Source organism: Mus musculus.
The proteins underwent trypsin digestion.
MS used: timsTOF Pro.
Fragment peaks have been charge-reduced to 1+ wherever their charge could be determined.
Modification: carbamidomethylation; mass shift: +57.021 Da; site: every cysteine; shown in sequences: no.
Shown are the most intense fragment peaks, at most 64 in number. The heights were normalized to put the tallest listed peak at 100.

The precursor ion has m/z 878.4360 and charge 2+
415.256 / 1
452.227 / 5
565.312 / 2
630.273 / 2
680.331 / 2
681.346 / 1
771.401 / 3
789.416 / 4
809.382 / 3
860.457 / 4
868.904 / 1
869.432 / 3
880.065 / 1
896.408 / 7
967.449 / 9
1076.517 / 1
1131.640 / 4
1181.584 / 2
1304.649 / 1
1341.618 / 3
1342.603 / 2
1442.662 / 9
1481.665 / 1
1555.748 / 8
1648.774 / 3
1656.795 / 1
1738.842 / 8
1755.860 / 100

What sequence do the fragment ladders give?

For precursor m/z 878.4360 and charge 2+: neutral mass 1754.857 Da.

With water plus a proton (19.018) as the starting point, the y ladder from the C-terminus reads:
y 452.227: +433.209 = a gap of unknown composition
y 565.312: +113.085 = L/I
y 809.382: +244.070 = possibly D + E, or M(+15.99) + P
y 896.408: +87.026 = S
y 967.449: +71.041 = A
y 1181.584: +214.135 = possibly L/I + T
y 1341.618: +160.034 = C(+57.02)
y 1442.662: +101.044 = T
y 1555.748: +113.086 = L/I
y 1656.795: +101.047 = T
End of the y ladder to MH+: 99.07 = V

b series from the N-terminal end, starting value H+ (1.007):
b 415.256: +414.249 = a gap of unknown composition
b 789.416: +374.160 = a gap of unknown composition
b 860.457: +71.041 = A
b 1304.649: +444.192 = a gap of unknown composition
Final b -> MH+ less water: 433.21 = a gap of unknown composition

Reading, N- to C-terminus: VTLTC[gap 214.135]AS[gap 244.070]L[gap 433.209] (unresolved stretches are given as masses). I and L are not distinguished.

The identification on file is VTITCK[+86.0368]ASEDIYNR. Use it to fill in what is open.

214.135 = K[+86.0368] (calculated 214.132)
244.070 = ED (calculated 244.070)
433.209 = YNR (calculated 433.207)
Its calculated mass is 1754.851 Da, and the precursor gives 1754.857.

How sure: 90%
Interpreted peaks: b(4) 415.256; y(3) 452.227; y(4) 565.312; b(6) 789.416; y(6) 809.382; b(7) 860.457; prec-H2O++ 869.432; y(7) 896.408; y(8) 967.449; y(9) 1181.584; b(11) 1304.649; y(10) 1341.618; y(11) 1442.662; y(12) 1555.748; y(13) 1656.795; prec 1755.860